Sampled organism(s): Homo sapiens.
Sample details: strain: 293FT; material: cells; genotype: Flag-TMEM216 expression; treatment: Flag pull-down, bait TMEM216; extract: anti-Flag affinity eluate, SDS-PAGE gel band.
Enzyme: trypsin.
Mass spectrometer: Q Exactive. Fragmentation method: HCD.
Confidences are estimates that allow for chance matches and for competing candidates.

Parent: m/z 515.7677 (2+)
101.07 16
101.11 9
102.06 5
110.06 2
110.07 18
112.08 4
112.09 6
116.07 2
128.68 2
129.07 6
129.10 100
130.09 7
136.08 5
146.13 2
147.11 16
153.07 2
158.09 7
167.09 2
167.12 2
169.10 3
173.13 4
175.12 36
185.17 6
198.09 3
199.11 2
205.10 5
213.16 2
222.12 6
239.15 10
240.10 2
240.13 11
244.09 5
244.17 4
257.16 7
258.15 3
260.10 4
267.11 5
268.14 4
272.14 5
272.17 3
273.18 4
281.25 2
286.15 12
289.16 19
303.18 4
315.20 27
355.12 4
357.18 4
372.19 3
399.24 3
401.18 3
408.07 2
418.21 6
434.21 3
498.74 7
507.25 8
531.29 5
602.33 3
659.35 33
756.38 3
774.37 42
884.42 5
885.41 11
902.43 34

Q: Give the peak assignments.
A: y7 at 774.37; y1 at 175.12; y8 at 902.43; y6 at 659.35; y2 at 289.16; Q immonium at 101.07; y8-NH3 at 885.41; b2-NH3 at 240.13; b2-H2O at 239.15; a1 at 101.11; precursor-NH3²⁺ at 507.25; y1-NH3 at 158.09; b2 at 257.16; y3 at 418.21; R-NH3 immonium at 112.09; int. GA at 129.07; E immonium at 102.06; int. QD at 244.09; y2-NH3 at 272.14; y8-H2O at 884.42; y4 at 531.29; int. IEN at 357.18; y5 at 602.33; b3 at 372.19; y7-H2O at 756.38; y3-NH3 at 401.18

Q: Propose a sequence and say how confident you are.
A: {"KQDGAIENR": "99%"}

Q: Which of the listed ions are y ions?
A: y1, y2, y3, y4, y5, y6, y7 and y8.

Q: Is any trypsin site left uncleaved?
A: n = 1; after K1.